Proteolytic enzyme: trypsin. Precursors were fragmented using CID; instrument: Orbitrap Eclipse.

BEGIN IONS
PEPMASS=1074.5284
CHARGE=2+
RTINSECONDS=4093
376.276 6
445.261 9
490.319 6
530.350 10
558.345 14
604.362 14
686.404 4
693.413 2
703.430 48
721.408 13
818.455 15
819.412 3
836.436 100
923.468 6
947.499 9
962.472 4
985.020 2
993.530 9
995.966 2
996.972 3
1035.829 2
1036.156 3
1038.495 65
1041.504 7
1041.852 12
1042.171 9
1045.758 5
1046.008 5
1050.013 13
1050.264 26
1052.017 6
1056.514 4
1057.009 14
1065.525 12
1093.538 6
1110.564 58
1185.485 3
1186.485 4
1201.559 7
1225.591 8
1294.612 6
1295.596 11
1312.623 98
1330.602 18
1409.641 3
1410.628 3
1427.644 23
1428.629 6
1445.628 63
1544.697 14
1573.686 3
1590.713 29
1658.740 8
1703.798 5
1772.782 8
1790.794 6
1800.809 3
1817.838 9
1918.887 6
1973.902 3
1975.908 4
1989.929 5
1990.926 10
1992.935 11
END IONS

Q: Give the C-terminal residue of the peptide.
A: Lysine (K)

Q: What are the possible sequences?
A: [+229.1629]-TNIYDSDYEDVNNK[+229.1629] [near certain]

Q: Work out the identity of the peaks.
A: 836.44 = b5, 1312.62 = y9, 1038.50 = b7, 1445.63 = b10, 1110.56 = y7, 703.43 = y4, 1590.71 = y11, 1427.64 = y10, 1330.60 = b9, 818.46 = y5, 604.36 = y3, 558.35 = b3, 1544.70 = b11, 721.41 = b4, 1065.53 = parent-H2O 2+, 1295.60 = y9-NH3, 530.35 = a3, 445.26 = b2, 947.50 = y6, 1817.84 = y13, 1658.74 = b12, 1772.78 = b13, 1225.59 = y8, 1201.56 = b8, 376.28 = y1, 490.32 = y2, 1093.54 = y7-NH3, 923.47 = b6, 1294.61 = y9-H2O, 1703.80 = y12, 686.40 = y4-NH3, 819.41 = b5-NH3, 1410.63 = y10-NH3, 1800.81 = y13-NH3, 1409.64 = y10-H2O, 1573.69 = y11-NH3, 693.41 = a4

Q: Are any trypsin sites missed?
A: Missed sites: 0.

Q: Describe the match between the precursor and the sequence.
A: Theoretical m/z = 1074.5285, thus error = -0.1 ppm.

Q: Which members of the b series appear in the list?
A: b2, b3, b4, b5, b6, b7, b8, b9, b10, b11, b12 and b13.